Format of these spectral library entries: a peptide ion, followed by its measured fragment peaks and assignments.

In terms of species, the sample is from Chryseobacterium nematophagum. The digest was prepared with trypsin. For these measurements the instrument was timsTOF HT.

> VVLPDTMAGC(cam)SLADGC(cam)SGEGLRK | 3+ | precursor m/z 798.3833
471.218 (1)
473.317 (1) (y4)
514.225 (2)
515.206 (2)
575.265 (1) (y11²⁺)
585.252 (2)
596.229 (1)
602.369 (1) (y5)
603.268 (2)
659.387 (2) (y6)
667.309 (1)
685.312 (1)
689.303 (2)
702.349 (1)
746.425 (1) (y7)
783.875 (1)
788.388 (1)
801.386 (1)
802.289 (1)
821.369 (1)
895.438 (4)
895.453 (3)
935.424 (3) (y18²⁺)
963.466 (3) (y9)
963.478 (2)
992.471 (2)
992.933 (2) (y19²⁺)
1023.492 (1)
1032.440 (2) (y20-H2O²⁺)
1041.413 (2)
1041.995 (1)
1063.515 (1)
1078.486 (2)
1078.491 (2) (y10)
1098.031 (1)
1119.452 (1)
1149.523 (2) (y11)
1349.659 (1) (y13)
1350.656 (2) (y13+i)
1369.645 (1)
1509.686 (2) (y14)
1566.698 (9) (y15)
1577.780 (1)
1578.705 (2)
1595.829 (5)
1596.722 (12)
1597.762 (7)
1637.741 (10) (y16)
1768.786 (5) (y17)
1770.764 (1)
1870.826 (3)
1953.813 (2)
1963.700 (1)
1987.838 (3)
2003.942 (1)
2029.996 (1)
2063.888 (4) (y20-H2O)
2063.909 (4)
2081.910 (100) (y20)
2176.988 (5) (y21-H2O)
2194.995 (58) (y21)
2198.982 (4)
2294.059 (2) (y22)
2296.083 (3)
Posterior probability: 99%

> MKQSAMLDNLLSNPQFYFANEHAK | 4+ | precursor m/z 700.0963
415.234 (4)
418.179 (4) (int QSAM)
428.250 (4) (int NLLS)
443.221 (4)
510.741 (5)
524.311 (4)
528.260 (4) (b5-H2O)
530.254 (5)
542.265 (6)
546.269 (11) (b5)
552.777 (3)
553.283 (4)
573.250 (4)
573.266 (6)
586.280 (5)
659.305 (10) (b6-H2O)
667.814 (5) (y11-NH3²⁺)
669.325 (12)
669.333 (9) (y6)
676.326 (58) (y11²⁺)
676.817 (6)
677.315 (20) (b6)
694.360 (4)
733.347 (15) (y12²⁺)
733.860 (5)
737.323 (4)
745.345 (5)
745.370 (5)
762.400 (5) (a7)
768.348 (3) (y13-NH3²⁺)
773.335 (3)
774.384 (7)
790.400 (11) (b7)
816.401 (25) (y7)
824.897 (3) (y14-NH3²⁺)
833.403 (13) (y14²⁺)
833.417 (11)
905.422 (12) (b8)
979.464 (26) (y8)
996.450 (4)
1019.472 (25) (b9)
1020.448 (8)
1069.506 (5)
1115.517 (4) (b10-NH3)
1126.531 (27) (y9)
1132.546 (20) (b10)
1132.560 (15)
1195.584 (11)
1200.611 (16)
1236.577 (6) (y10-H2O)
1339.681 (9)
1351.646 (100) (y11)
1518.681 (5)
1552.720 (29) (y13)
1629.773 (5)
1630.763 (9)
1666.806 (20)
1778.884 (5) (y15)
1797.829 (3)
1875.926 (6)
1892.920 (5) (y16)
2406.103 (4)
2498.127 (4)
2797.412 (7)
Posterior probability: 99%

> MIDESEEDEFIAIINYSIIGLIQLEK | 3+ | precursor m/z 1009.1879
360.161 (8) (b3)
389.238 (12) (y3)
389.243 (8)
460.219 (6)
478.231 (7) (int INYS)
489.207 (6) (b4)
517.301 (26) (y4)
524.305 (6)
574.290 (9)
575.320 (6)
576.234 (11) (b5)
583.325 (8)
591.319 (6)
630.382 (19) (y5)
638.353 (6)
662.338 (8)
669.281 (7)
669.776 (25)
695.338 (6)
741.407 (6)
743.469 (16) (y6)
750.477 (10)
760.825 (6)
800.464 (8) (y14-NH3²⁺)
800.488 (97) (y7)
801.512 (6)
818.366 (8)
818.879 (15)
834.258 (7)
834.312 (10) (b7)
875.512 (6)
902.477 (6)
913.576 (43) (y8)
928.493 (8)
949.347 (7) (b8)
1026.643 (18)
1026.656 (19) (y9)
1027.676 (6)
1078.394 (26) (b9)
1113.689 (40) (y10)
1225.452 (32) (b10)
1225.476 (12)
1227.458 (7)
1276.761 (9) (y11)
1278.538 (7)
1339.524 (10)
1390.799 (19) (y12)
1391.563 (9) (b12-H2O)
1409.577 (100) (b12)
1522.644 (8)
1522.666 (46) (b13)
1537.741 (8)
1635.761 (21) (b14)
1635.769 (11)
1911.847 (22)
2002.898 (6)
2016.014 (7)
2016.095 (20)
2017.950 (6)
2066.959 (8)
2095.948 (6) (b18-NH3)
2198.999 (6)
2973.899 (7)
3005.806 (6)
Posterior probability: 99%

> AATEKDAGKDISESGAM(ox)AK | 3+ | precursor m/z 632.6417
342.210 (3)
365.692 (3)
493.242 (12) (y5)
503.245 (5)
512.746 (13)
541.781 (7) (b11-H2O²⁺)
545.266 (6)
580.288 (3)
583.301 (4)
585.947 (3)
608.960 (5) (y18³⁺)
611.964 (4)
626.617 (10)
687.326 (4) (b7)
689.317 (4) (y14-H2O²⁺)
709.322 (5) (y7)
762.368 (7) (y15²⁺)
789.370 (4)
796.352 (29) (y8)
799.379 (4)
830.375 (4)
844.410 (5)
877.409 (5) (y17²⁺)
896.421 (16)
909.440 (7) (y9)
969.458 (7) (b10-H2O)
987.474 (17) (b10)
1002.402 (3)
1012.389 (4)
1024.474 (7) (y10)
1025.511 (5)
1100.561 (4) (b11)
1220.618 (4)
1264.567 (20)
1265.486 (5)
1265.514 (4)
1266.627 (53)
1267.600 (4)
1279.622 (13)
1395.650 (10) (y14)
1459.604 (4)
1459.747 (4) (y15-CH4SO)
1462.688 (9)
1595.684 (8)
1635.758 (4) (y16-NH3)
1641.708 (4)
1653.781 (7)
1660.704 (8)
1667.759 (5)
1689.837 (6) (y17-CH4SO)
1696.807 (6)
1740.809 (3)
1743.889 (3)
1752.824 (13)
1788.852 (5)
1830.849 (11)
1831.899 (19)
1831.911 (15)
1850.889 (4)
1876.896 (16)
1892.901 (9)
1892.949 (13)
1893.847 (81)
1895.914 (100) (prec)
Posterior probability: 99%

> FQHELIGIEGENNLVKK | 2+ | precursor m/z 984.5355
413.192 (3) (b3)
542.236 (5) (b4)
655.319 (6) (b5)
740.409 (1) (a6)
768.407 (8) (b6)
825.425 (1) (b7)
825.431 (1)
901.512 (3) (y8)
938.508 (2) (b8)
1030.552 (3) (y9)
1067.548 (1) (b9)
1200.656 (6) (y11)
1314.748 (1)
1426.821 (1)
1426.830 (1) (y13)
1594.786 (1) (b14)
1692.933 (9) (y15)
1950.039 (4)
1967.976 (1)
1968.058 (100) (prec)
Posterior probability: 99%